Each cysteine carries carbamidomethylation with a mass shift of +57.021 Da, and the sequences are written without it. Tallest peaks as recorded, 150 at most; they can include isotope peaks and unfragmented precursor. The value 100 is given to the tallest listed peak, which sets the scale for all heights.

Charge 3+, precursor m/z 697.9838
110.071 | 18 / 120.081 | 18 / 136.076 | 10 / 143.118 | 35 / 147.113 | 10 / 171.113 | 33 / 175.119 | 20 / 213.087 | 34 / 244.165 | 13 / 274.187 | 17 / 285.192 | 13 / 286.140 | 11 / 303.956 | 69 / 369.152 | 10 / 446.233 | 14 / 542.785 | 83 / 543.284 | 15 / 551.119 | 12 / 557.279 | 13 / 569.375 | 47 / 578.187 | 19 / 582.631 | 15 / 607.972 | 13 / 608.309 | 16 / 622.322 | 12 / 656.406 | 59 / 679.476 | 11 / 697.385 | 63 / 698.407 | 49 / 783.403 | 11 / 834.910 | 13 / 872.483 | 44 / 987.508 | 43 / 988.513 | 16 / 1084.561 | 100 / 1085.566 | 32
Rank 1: SSVCDCDALPDSESPLLAR
Certainty: 90%
PTMs: only the fixed ones
Molecular formula: C84H138N24O34S2
Error: +2.2 ppm
Bond coverage: 6 of 18
Protein's organism: Mus musculus
Neutral mass: 2090.930 Da
Explained peaks: y10+ at 1084.561, y10++ at 542.785, y6+ at 656.406, y5+ at 569.375, y8+ at 872.483, y9+ at 987.508, PD internal at 213.087, y10+ M+1 at 1085.566, y1+ at 175.119, y9+ M+1 at 988.513, y10++ M+1 at 543.284, y5++ at 285.192, CDCD internal at 551.119

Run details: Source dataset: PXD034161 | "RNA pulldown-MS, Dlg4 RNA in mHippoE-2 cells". organism=Mus musculus. Sample details: strain: mHippoE-2; material: hippocampal cell line lysate; extract: RNA pulldown, streptavidin-agarose, biotin elution. The sample was digested using trypsin. Note that the instrument was Q Exactive HF.